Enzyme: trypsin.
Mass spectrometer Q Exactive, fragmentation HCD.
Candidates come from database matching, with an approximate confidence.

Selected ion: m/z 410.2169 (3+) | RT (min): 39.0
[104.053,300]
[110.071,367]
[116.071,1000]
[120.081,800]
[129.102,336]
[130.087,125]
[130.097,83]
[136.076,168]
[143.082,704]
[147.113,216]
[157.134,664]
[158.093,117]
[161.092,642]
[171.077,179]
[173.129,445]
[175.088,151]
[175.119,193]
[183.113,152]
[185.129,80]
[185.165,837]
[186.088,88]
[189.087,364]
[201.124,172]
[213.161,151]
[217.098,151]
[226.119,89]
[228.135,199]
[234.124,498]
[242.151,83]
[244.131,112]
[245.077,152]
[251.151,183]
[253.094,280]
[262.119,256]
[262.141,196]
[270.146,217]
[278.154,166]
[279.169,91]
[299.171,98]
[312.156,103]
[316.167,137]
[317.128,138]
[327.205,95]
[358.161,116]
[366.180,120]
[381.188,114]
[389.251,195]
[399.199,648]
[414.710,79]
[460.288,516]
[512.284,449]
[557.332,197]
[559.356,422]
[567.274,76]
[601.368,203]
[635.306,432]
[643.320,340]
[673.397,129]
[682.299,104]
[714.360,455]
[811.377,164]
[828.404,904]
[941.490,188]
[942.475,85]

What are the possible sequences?
STVINAMLHDK - 0.99

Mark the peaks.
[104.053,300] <immonium M>
[110.071,367] <immonium H>
[116.071,1000] <unknown>
[120.081,800] <unknown>
[129.102,336] <y1-H2O+>
[130.087,125] <y1-NH3+>
[130.097,83] <unknown>
[136.076,168] <unknown>
[143.082,704] <unknown>
[147.113,216] <y1+>
[157.134,664] <unknown>
[158.093,117] <unknown>
[161.092,642] <a2+>
[171.077,179] <b2-H2O+>
[173.129,445] <unknown>
[175.088,151] <unknown>
[175.119,193] <unknown>
[183.113,152] <unknown>
[185.129,80] <unknown>
[185.165,837] <unknown>
[186.088,88] <unknown>
[189.087,364] <b2+>
[201.124,172] <unknown>
[213.161,151] <unknown>
[217.098,151] <unknown>
[226.119,89] <unknown>
[228.135,199] <unknown>
[234.124,498] <unknown>
[242.151,83] <unknown>
[244.131,112] <y2-H2O+>
[245.077,152] <unknown>
[251.151,183] <unknown>
[253.094,280] <unknown>
[262.119,256] <unknown>
[262.141,196] <y2+>
[270.146,217] <b3-H2O+>
[278.154,166] <unknown>
[279.169,91] <unknown>
[299.171,98] <internal-INA>
[312.156,103] <unknown>
[316.167,137] <internal-AML>
[317.128,138] <internal-NAM>
[327.205,95] <internal-VIN>
[358.161,116] <unknown>
[366.180,120] <internal-LHD>
[381.188,114] <y3-H2O+>
[389.251,195] <unknown>
[399.199,648] <y3+>
[414.710,79] <y7++>
[460.288,516] <unknown>
[512.284,449] <y4+>
[557.332,197] <unknown>
[559.356,422] <unknown>
[567.274,76] <unknown>
[601.368,203] <unknown>
[635.306,432] <unknown>
[643.320,340] <y5+>
[673.397,129] <unknown>
[682.299,104] <unknown>
[714.360,455] <y6+>
[811.377,164] <y7-NH3+>
[828.404,904] <y7+>
[941.490,188] <y8+>
[942.475,85] <unknown>

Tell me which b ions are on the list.
b2.

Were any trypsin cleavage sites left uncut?
Zero.